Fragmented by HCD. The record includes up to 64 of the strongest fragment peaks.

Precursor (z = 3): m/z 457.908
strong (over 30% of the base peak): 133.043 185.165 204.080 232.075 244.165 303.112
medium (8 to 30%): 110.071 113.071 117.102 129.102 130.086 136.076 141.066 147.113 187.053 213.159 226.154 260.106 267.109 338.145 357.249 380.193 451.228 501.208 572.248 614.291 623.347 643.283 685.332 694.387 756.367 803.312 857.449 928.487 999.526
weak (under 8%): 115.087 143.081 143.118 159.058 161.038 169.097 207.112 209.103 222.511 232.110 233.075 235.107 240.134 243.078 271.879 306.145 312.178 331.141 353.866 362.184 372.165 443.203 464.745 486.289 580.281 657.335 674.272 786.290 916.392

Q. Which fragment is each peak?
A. 147.113 -> y1, 244.165 -> y2, 357.249 -> y3, 486.289 -> y4, 623.347 -> y5, 312.178 -> y5(2+), 694.387 -> y6, 857.449 -> y7, 928.487 -> y8, 464.745 -> y8(2+), 999.526 -> y9, 580.281 -> y10(2+), 213.159 -> b2, 129.102 -> y1-18, 130.086 -> y1-17, 226.154 -> y2-18, 185.165 -> a2, 303.112 -> int C(+57.02)AA, 306.145 -> int AAY, 331.141 -> int VC(+57.02)A, 338.145 -> int AHE, 362.184 -> int HEL-18, 372.165 -> int YAH, 380.193 -> int HEL, 443.203 -> int AYAH, 451.228 -> int AHEL, 501.208 -> int YAHE, 110.071 -> imm H, 133.043 -> imm C(cam), 136.076 -> imm Y

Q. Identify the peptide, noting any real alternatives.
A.
- IVC(+57.02)AAYAHELPK - 99%

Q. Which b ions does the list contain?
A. b2.